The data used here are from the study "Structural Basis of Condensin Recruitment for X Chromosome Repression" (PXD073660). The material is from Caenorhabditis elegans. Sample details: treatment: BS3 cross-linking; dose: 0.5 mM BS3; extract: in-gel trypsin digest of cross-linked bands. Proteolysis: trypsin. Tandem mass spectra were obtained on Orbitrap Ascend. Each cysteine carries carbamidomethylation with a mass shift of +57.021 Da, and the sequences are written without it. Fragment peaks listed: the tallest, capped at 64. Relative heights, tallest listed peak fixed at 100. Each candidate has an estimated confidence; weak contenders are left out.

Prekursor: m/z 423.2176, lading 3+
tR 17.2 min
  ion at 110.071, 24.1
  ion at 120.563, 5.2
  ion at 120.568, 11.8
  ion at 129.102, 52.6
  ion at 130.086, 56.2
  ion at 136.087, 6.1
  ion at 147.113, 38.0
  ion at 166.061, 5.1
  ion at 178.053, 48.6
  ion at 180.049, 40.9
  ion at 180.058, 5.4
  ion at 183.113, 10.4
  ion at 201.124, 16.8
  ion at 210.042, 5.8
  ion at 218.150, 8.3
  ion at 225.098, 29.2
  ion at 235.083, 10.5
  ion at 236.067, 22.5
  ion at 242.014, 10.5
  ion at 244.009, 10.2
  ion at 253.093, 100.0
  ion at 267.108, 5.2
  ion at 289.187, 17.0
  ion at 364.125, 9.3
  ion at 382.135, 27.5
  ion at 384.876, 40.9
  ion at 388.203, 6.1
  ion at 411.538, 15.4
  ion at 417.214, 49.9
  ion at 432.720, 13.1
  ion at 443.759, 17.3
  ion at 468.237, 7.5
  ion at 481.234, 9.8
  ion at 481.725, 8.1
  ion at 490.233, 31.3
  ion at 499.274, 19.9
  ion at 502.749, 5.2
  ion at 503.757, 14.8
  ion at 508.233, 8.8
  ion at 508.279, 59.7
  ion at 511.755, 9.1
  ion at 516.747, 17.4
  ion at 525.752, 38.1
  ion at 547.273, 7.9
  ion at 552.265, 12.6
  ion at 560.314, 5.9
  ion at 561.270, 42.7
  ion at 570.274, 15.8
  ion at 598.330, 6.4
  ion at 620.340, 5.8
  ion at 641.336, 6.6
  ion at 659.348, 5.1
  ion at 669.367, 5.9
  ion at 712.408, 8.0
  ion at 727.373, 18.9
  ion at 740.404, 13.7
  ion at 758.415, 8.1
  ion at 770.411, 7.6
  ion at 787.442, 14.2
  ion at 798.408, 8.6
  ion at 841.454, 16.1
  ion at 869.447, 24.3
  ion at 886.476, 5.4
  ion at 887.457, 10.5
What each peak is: imm(H) = 110.07 | y1-18 = 129.10 | y1-17 = 130.09 | y1 = 147.11 | y2-17 = 201.12 | y2 = 218.15 | a2 = 225.10 | b2-18 = 235.08 | b2 = 253.09 | int HE = 267.11 | y3 = 289.19 | b3-18 = 364.13 | b3 = 382.14 | y10^3+ = 384.88 | prec-18^3+ = 417.21 | b7^2+ = 432.72 | y8^2+ = 443.76 | b8-17^2+ = 481.73 | b8^2+ = 490.23 | y9-18^2+ = 499.27 | y9^2+ = 508.28 | b9-18^2+ = 516.75 | b9^2+ = 525.75 | b10-18^2+ = 552.27 | y5 = 560.31 | b10^2+ = 561.27 | y7-17 = 770.41 | y7 = 787.44
Candidate sequences:
1. DHEVNIRDAAK (firm, 99%)
Mods: none | Elemental formula: C52H86N18O19 | Share of listed intensity explained: 64% | Bond coverage: 9 of 10 | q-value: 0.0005 | Order not fixed by the main ion series: N5-I6